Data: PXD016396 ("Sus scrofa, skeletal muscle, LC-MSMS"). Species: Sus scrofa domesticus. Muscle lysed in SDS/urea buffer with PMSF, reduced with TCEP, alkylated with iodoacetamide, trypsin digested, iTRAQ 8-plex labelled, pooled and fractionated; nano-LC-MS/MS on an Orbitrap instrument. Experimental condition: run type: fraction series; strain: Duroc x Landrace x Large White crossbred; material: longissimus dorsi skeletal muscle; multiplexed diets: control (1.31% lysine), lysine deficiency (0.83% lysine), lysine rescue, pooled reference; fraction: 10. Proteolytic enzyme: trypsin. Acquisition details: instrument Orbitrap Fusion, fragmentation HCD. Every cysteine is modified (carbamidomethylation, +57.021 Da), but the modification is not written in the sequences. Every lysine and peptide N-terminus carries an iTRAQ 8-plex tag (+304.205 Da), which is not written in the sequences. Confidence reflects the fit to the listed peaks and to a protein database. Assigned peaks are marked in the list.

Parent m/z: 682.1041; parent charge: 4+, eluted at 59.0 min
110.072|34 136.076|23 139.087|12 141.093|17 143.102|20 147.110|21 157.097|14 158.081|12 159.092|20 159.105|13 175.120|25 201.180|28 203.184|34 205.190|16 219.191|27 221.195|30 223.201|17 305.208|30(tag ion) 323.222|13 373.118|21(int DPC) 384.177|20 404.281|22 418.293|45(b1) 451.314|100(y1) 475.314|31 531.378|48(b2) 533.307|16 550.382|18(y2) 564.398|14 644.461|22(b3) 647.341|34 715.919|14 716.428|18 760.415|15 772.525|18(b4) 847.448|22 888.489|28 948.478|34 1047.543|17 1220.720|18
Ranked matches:
#1 LLIQAEQTSDGPDPCDMVK (highly likely, 90%)
Mods: only the fixed ones | Molecular formula: C102[13C]14H193N29[15N]2O39S2 | Monoisotopic mass: 2724.3924 Da | Mass error: -1.9 ppm | Cleavages seen: 6 of 18 | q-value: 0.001 | Neutral mass: 2724.387 Da